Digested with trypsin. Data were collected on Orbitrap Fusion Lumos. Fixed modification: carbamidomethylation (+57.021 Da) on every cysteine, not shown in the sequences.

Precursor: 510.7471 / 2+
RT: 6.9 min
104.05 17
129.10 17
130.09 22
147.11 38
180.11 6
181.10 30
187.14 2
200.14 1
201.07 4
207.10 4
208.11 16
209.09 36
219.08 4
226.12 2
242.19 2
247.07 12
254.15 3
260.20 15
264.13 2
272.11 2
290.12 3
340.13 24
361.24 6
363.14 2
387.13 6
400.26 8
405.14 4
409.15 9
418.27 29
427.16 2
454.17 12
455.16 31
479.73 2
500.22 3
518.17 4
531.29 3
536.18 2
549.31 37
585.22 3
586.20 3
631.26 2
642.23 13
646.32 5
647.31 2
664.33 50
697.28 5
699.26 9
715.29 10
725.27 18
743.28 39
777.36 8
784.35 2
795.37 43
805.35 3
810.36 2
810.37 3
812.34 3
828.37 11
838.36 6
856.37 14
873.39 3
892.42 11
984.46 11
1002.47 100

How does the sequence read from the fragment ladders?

Precursor neutral mass is 1019.480 Da (m/z 510.7471, charge state 2+).

Beginning at water plus a proton (19.018), read the y ions from the C-terminus:
y1 147.11: +128.09 = K
y2 260.20: +113.09 = L/I
y3 361.24: +101.04 = T
y4 418.27: +57.03 = G
y5 549.31: +131.04 = M
y6 664.33: +115.02 = D
y7 795.37: +131.04 = M
y8 892.42: +97.05 = P
From: last y ion; to: whole peptide (MH+); difference: 128.07 = Q

Answer: the peptide is QPMDMGTIK, with calculated mass 1019.478 Da. Telling L from I takes more than these masses.

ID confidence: 99%
Fragment matches:
664.33 → y6
795.37 → y7
743.28 → b7-H2O
147.11 → y1
549.31 → y5
209.09 → b2-NH3
455.16 → b4-NH3
418.27 → y4
340.13 → b3-NH3
130.09 → y1-NH3
129.10 → y1-H2O
104.05 → immonium M
208.11 → b2-H2O
260.20 → y2
856.37 → b8-H2O
642.23 → b6-H2O
454.17 → b4-H2O
247.07 → internal-MD
892.42 → y8
400.26 → y4-H2O
777.36 → y7-H2O
361.24 → y3
646.32 → y6-H2O
219.08 → internal-MD-CO
405.14 → internal-DMGT
290.12 → internal-MGT
586.20 → b5-NH3
531.29 → y5-H2O
585.22 → b5-H2O
272.11 → internal-MGT-H2O
226.12 → b2
242.19 → y2-H2O